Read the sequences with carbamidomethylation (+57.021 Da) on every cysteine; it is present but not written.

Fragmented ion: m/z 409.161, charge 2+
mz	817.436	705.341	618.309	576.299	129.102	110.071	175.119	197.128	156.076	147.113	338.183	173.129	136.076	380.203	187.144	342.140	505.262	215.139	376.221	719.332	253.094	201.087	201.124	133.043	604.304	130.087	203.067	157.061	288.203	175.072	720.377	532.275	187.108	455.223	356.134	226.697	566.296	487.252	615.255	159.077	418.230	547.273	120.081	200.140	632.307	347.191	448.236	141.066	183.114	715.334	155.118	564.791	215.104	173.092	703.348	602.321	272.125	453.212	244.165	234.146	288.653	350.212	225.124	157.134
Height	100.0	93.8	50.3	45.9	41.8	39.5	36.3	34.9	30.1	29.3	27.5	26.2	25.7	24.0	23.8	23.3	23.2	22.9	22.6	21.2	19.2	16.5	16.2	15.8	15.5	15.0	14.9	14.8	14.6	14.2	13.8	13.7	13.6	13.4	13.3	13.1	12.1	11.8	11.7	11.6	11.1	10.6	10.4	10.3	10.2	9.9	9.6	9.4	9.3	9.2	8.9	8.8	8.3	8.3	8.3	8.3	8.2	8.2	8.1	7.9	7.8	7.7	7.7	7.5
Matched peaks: immonium H at 110.07, immonium C(cam) at 133.04, y1 at 156.08, a2 at 175.07, b2 at 203.07, y3 at 342.14, y4 at 455.22, y5 at 615.26
Best match: SDCLGEH
Confidence: 0.60
Other candidates: none in contention
Measured neutral mass: 816.307 Da

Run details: Sample from Homo sapiens. Conditions of this sample: material: cell lysate immunoprecipitate; genotype: USP20-Flag overexpression; treatment: control IgG pull-down. The peptides result from digestion with trypsin. The instrument was Orbitrap Exploris 480. These are deconvoluted peaks, so an ion of higher charge, the precursor included, can appear at its 1+ m/z.